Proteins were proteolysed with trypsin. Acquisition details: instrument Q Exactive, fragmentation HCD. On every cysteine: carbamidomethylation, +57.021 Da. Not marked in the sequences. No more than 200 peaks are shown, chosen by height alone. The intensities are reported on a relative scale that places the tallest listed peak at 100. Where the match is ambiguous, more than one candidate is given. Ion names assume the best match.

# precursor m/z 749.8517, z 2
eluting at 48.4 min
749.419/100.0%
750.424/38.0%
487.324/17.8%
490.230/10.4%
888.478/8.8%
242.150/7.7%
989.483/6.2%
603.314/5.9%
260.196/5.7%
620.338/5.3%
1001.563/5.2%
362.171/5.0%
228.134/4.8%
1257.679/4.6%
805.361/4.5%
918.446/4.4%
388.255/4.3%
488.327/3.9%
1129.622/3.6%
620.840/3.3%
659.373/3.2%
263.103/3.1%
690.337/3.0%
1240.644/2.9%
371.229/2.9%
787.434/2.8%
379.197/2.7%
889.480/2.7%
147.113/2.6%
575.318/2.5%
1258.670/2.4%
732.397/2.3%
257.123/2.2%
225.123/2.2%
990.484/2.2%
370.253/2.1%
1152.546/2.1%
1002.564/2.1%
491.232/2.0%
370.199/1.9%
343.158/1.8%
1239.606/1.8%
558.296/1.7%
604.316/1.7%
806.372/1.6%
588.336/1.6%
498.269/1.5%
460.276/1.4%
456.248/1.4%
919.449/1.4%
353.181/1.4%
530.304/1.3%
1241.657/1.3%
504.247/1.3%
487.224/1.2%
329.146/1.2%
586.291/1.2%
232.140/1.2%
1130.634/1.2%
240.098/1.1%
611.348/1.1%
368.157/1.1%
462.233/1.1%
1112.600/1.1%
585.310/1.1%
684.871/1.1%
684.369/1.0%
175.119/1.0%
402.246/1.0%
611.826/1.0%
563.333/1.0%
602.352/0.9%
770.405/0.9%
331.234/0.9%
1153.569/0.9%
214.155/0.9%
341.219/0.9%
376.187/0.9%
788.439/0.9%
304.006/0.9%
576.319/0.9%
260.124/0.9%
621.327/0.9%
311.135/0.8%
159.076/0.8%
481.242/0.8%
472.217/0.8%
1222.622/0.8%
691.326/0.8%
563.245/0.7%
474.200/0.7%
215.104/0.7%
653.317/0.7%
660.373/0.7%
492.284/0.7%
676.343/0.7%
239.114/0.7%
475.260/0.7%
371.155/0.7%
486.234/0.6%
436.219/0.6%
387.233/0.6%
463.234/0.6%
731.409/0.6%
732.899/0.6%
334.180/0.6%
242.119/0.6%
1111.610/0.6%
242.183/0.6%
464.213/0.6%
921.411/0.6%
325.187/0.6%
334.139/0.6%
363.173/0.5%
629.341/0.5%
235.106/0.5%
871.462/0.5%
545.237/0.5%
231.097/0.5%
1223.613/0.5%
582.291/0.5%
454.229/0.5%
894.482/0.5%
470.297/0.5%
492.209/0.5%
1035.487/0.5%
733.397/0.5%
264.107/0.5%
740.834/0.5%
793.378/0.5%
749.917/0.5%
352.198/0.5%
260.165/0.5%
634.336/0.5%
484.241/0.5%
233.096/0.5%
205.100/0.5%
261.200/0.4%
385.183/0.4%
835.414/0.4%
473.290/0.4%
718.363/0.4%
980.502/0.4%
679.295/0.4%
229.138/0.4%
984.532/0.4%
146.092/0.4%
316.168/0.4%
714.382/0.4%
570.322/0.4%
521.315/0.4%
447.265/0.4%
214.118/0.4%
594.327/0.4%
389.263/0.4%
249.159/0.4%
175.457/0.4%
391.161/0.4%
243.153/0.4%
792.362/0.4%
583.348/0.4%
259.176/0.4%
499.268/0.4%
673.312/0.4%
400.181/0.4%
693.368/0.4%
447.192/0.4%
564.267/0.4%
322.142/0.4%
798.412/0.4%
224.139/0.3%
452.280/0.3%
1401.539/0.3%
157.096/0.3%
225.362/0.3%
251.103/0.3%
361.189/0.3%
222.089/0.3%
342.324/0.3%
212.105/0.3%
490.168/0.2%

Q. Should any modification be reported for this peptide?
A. No modification to report.

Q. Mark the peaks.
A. y1 = 175.119, y2 = 232.140, y4 = 402.246, y6 = 530.304, y7 = 690.337, y8 = 805.361, y9 = 918.446, y10 = 989.483, y11 = 1152.546, b2 = 159.076, b3 = 260.124, y7-17 = 673.312, b4-18 = 329.146, b5-18 = 492.209, b6-18 = 563.245, y8 isotope = 806.372, y9 isotope = 919.449, y10 isotope = 990.484

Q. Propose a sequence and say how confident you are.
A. TGTSYALDCGAGIGR
Confidence in the match: 99%
Not ruled out: none
Further peaks fit a co-eluting peptide: LQQQLTQAQEALK [z=2] - y1 = 147.113, b2 = 242.150, y2 = 260.196, y3 = 331.234, y4 = 460.276, b4 = 498.269, y5 = 588.336, b5 = 611.348, y6 = 659.373, y7 = 787.434, y8 = 888.478, y9 = 1001.563, y10 = 1129.622, y11 = 1257.679